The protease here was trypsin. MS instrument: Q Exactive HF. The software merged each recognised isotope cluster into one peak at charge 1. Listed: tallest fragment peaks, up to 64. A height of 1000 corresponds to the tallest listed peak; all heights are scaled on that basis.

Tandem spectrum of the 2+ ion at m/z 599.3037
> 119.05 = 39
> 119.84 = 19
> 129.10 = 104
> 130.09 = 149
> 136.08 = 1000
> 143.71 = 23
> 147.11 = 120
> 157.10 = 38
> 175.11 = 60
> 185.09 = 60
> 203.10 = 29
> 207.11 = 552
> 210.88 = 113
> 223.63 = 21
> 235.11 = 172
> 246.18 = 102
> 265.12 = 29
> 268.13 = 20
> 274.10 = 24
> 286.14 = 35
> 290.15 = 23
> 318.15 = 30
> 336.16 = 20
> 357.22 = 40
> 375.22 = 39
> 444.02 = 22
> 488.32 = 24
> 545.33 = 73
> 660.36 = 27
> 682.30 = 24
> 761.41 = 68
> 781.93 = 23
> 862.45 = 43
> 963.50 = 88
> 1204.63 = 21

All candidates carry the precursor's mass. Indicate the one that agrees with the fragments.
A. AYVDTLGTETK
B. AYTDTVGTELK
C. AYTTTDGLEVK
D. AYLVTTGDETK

Candidate C, AYTTTDGLEVK.

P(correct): 99%
Annotated peaks:
  136.08 Imm-Y
  207.11 a2
  235.11 b2
  130.09 y1-17
  147.11 y1
  129.10 y1-18
  246.18 y2
  963.50 y9
  545.33 y5
  761.41 y7
  175.11 internal TT-28
  185.09 internal TT-18
  862.45 y8
  357.22 y3-18
  375.22 y3
  286.14 internal DGL
  318.15 b3-18
  203.10 internal TT
  660.36 y6
  274.10 internal TDG
  336.16 b3